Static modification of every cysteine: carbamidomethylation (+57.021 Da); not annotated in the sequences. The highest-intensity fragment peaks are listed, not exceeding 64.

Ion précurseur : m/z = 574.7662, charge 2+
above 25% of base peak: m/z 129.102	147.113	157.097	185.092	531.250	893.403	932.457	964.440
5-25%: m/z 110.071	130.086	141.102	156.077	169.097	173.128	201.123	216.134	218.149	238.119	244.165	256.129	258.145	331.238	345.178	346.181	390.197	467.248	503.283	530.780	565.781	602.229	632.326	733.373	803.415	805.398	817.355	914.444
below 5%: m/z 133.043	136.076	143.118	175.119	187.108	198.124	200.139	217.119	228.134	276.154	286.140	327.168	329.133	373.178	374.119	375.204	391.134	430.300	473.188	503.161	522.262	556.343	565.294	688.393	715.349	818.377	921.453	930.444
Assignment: SPACTEINEK
How sure: 99%
Other possibilities: nothing close
PTMs: only the fixed ones; Monoisotopic mass: 1147.5179 Da; Mass error: -0.1 ppm; Explained intensity: 56%; Bond coverage: 9 of 9; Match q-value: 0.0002; Source protein: Eukaryotic translation initiation factor 2 subunit gamma (GCD11, P32481); Position in protein: 489-498; Taxon: Saccharomyces cerevisiae; Measured neutral mass: 1147.518 Da; Order not shown by the fragments: none
Annotation:
y1-H2O 129.102
y1-NH3 130.086
imm C(cam) 133.043
int(PA-CO) 141.102
y1 147.113
a2 157.097
int(PA) 169.097
b2 185.092
a3 228.134
b3-H2O 238.119
b3 256.129
y2-H2O 258.145
y2 276.154
y3 390.197
y4 503.283
y9^2 531.250
y5 632.326
y6 733.373
y7 893.403
y8 964.440

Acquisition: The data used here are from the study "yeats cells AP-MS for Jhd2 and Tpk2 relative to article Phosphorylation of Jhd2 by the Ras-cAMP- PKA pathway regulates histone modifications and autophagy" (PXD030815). The sample was prepared from Saccharomyces cerevisiae. Sample details: material: affinity-purified protein complexes from cell lysate; medium: YPD rich medium; time: grown to OD600 1.0; extract: anti-FLAG or IgG bead affinity purification, on-bead trypsin digest. The protein sample was treated with trypsin for digestion. Instrument: Q Exactive HF (fragmentation by HCD).